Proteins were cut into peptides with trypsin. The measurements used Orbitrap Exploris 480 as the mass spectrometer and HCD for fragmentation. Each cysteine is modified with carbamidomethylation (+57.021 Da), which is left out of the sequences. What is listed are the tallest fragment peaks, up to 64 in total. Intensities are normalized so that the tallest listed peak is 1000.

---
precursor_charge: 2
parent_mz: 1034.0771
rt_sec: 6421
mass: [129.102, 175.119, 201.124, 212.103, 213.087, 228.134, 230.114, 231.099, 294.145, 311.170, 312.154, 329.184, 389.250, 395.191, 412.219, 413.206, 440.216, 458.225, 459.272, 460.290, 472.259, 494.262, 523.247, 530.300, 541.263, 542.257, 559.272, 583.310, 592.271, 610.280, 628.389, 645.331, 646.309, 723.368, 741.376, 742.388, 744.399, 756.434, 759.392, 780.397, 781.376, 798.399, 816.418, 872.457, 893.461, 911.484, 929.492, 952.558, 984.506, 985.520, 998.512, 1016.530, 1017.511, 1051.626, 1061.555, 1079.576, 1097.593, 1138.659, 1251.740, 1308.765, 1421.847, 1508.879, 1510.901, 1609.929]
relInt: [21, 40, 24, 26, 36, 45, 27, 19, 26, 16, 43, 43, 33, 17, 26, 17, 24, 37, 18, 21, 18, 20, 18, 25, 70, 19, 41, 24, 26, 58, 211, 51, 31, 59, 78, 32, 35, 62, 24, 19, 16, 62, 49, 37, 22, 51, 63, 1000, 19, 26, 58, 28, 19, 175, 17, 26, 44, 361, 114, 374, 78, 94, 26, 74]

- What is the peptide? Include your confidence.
  ETVQTSLGLSVPVQPAATIR (confident, 99%)

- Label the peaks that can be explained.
  175.119	y1+
389.250	y3+
460.290	y4+
756.434	y7+
952.558	y9+
1051.626	y10+
1138.659	y11+
1251.740	y12+
1308.765	y13+
1421.847	y14+
1508.879	y15+
1609.929	y16+
231.099	b2+
458.225	b4+
559.272	b5+
646.309	b6+
759.392	b7+
816.418	b8+
929.492	b9+
1016.530	b10+
213.087	b2-H2O+
312.154	b3-H2O+
440.216	b4-H2O+
541.263	b5-H2O+
741.376	b7-H2O+
798.399	b8-H2O+
911.484	b9-H2O+
998.512	b10-H2O+
1097.593	b11-H2O+
201.124	TV internal
212.103	QT-H2O internal
228.134	VQ internal
230.114	QT internal
311.170	TVQ-H2O internal
329.184	TVQ internal

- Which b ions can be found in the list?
  b2, b4, b5, b6, b7, b8, b9 and b10.